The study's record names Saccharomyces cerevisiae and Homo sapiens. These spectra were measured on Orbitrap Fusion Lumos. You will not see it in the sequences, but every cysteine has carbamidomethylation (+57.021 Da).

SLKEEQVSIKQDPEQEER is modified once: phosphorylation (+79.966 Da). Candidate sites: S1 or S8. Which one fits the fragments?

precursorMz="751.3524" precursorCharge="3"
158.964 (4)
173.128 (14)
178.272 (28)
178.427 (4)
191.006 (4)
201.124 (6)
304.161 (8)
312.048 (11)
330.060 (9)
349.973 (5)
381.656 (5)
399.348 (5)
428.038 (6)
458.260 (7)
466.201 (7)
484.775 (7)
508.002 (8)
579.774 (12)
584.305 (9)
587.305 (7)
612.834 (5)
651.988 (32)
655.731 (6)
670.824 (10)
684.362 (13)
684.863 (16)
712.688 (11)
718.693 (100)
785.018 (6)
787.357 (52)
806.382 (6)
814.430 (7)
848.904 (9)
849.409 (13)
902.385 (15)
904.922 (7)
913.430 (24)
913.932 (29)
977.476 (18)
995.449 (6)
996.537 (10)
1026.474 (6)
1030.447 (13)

It sits on S8: SLKEEQVS[Phospho]IKQDPEQEER. b4 at 458.260, b5 at 587.305 and b7 at 814.430 can be explained by S8 but not by S1.

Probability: 0.99
Labelled peaks:
173.13 → a2
201.12 → b2
304.16 → y2
458.26 → b4
579.77 → y9²⁺
587.31 → b5
670.82 → y11-H3PO4²⁺
684.36 → b12-H3PO4²⁺
684.86 → b12-H3PO4²⁺ iso1
718.69 → parent-H3PO4³⁺
787.36 → y6
814.43 → b7
848.90 → y14-H3PO4²⁺
849.41 → y14-H3PO4²⁺ iso1
902.39 → y7
913.43 → y15-H3PO4²⁺
913.93 → y15-H3PO4²⁺ iso1
977.48 → y16-H3PO4²⁺
996.54 → b9-H3PO4
1026.47 → y16²⁺
1030.45 → y8